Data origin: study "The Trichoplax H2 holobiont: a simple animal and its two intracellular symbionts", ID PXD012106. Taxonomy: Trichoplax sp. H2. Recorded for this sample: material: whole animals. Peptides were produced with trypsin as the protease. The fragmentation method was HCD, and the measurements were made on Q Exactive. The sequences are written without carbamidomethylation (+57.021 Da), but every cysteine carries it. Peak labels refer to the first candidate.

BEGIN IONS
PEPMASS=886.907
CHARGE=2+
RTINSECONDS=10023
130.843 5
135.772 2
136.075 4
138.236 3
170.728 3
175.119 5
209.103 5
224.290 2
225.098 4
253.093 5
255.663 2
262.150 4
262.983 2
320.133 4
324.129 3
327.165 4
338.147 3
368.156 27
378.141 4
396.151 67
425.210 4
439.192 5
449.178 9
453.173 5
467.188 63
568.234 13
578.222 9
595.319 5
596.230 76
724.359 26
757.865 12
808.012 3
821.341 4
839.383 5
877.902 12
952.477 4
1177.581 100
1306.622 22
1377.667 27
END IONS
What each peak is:
y1+ +R	175.119
y2+ +S	262.150
y3+ +Y	425.210
y5+ +GL	595.319
y6+ +E	724.359
y7+ +D	839.383
y8+ +I	952.477
y10+ +PQ	1177.581
y11+ +E	1306.622
y12+ +A	1377.667
y13++ +H	757.865
b3+ +(ac)-TDH	396.151
b4+ +A	467.188
b5+ +E	596.230
b7+ +PQ	821.341
b3-H2O+	378.141
b4-H2O+	449.178
b5-H2O+	578.222
a3+	368.156
a4+	439.192
a5+	568.234
prec-H2O++	877.902
int. HA	209.103
int. DH-CO	225.098
int. DH	253.093
int. HAE-H2O	320.133
int. DHA	324.129
int. HAE	338.147
int. DHAE	453.173
Imm-Y	136.075
Candidates:
* (ac)-TDHAEPQIDEGLYSR [high, 99%]
Monoisotopic mass: 1771.8013 Da; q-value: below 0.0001; Source protein: E1 ubiquitin-activating enzyme (TRIADDRAFT_25768, B3RWM5); Protein positions: 2-16; Neutral mass: 1771.799 Da